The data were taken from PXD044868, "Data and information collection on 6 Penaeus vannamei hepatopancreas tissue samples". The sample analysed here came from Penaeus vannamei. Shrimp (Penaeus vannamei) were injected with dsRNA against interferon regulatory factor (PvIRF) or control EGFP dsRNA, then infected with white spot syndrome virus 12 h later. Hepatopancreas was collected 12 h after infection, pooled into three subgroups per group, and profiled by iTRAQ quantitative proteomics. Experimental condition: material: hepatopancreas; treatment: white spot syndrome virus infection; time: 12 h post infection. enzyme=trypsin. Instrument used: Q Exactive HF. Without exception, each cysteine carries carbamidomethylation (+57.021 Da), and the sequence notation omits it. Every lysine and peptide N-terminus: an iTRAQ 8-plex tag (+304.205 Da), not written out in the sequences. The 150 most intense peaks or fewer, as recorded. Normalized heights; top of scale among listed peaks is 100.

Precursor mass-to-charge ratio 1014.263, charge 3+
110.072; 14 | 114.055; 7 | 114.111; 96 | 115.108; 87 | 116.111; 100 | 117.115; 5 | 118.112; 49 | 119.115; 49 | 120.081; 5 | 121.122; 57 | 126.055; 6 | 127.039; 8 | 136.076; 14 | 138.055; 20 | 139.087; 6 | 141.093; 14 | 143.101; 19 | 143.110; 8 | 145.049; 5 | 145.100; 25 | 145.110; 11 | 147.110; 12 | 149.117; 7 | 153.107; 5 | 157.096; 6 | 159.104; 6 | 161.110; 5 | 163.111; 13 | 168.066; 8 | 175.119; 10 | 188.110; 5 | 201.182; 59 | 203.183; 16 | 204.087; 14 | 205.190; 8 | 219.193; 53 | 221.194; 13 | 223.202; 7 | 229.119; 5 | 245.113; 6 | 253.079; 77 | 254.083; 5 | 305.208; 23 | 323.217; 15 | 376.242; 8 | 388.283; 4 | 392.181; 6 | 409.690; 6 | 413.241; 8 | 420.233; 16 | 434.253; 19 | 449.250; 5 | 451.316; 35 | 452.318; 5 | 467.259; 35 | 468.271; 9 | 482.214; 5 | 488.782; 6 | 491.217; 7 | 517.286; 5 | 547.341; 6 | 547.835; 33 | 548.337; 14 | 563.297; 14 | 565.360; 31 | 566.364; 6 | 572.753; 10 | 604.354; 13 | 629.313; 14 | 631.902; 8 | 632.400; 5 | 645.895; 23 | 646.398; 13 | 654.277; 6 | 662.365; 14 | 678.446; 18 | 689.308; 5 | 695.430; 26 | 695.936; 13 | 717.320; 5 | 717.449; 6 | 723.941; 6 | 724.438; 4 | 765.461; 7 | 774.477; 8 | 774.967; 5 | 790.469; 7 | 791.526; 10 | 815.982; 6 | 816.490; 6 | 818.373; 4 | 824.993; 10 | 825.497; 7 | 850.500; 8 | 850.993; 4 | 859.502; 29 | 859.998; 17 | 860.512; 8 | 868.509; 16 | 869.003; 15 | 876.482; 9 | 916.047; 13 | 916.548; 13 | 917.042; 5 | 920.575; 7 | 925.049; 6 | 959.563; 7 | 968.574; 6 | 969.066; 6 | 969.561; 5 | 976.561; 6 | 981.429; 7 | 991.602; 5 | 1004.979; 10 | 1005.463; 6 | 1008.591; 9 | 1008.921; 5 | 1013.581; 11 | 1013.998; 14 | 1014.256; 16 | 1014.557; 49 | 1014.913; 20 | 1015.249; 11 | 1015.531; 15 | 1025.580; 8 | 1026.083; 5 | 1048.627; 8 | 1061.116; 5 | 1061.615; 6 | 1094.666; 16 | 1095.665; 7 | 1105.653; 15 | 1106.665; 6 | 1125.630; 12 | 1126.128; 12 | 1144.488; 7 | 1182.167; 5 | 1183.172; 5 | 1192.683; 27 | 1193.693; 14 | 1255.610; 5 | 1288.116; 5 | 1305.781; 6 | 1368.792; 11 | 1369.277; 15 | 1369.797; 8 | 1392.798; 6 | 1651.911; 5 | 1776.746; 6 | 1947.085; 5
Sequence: EEVKPVVGTTSISGGAELLNK (99%)
PTMs: only the fixed ones
Theoretical neutral mass: 3039.7584 Da
Explained intensity: 52%
Cleavages seen: 19 of 20
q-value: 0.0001
Precursor neutral mass: 3039.767 Da
Matched peaks: tag reporter (116.111), tag reporter (114.111), tag reporter (115.108), tag reporter (121.122), tag reporter (118.112), tag reporter (119.115), y1 (451.316), b4(2+) (547.835), y2 (565.360), b11-H2O(2+) (859.502), y9 (1192.683), b7(2+) (695.430), b6(2+) (645.895), b1 (434.253), y3 (678.446), b11-H2O(2+) iso1 (859.998), b4 (1094.666), b11(2+) (868.509), prec(3+) (1014.256), y8 (1105.653), b11(2+) iso1 (869.003), b3 (662.365), y9 iso1 (1193.693), b4(2+) iso1 (548.337), b2 (563.297), b7(2+) iso1 (695.936), b12-H2O(2+) (916.047), b12-H2O(2+) iso1 (916.548), b6(2+) iso1 (646.398), b17(2+) iso1 (1126.128), b17(2+) (1125.630), y4 (791.526), b10(2+) (824.993), prec-NH3(3+) (1008.591), y7 (1048.627), b9(2+) (774.477), b15(2+) (1025.580), b4 iso1 (1095.665), y5 (920.575), b13-H2O(2+) (959.563), b10(2+) iso1 (825.497), b9-H2O(2+) (765.461), b10-H2O(2+) (815.982), b12(2+) (925.049), b10-H2O(2+) iso1 (816.490), b16(2+) iso1 (1061.615), b13(2+) (968.574), y2 iso1 (566.364), y8 iso1 (1106.665), y10 (1305.781), b8(2+) (723.941), y11 (1392.798), b16(2+) (1061.116), y1 iso1 (452.318), b15(2+) iso1 (1026.083), tag reporter (117.115), prec-NH3(3+) iso1 (1008.921), b18(2+) (1182.167), y14 (1651.911), y6 (991.602), y17 (1947.085), b8(2+) iso1 (724.438)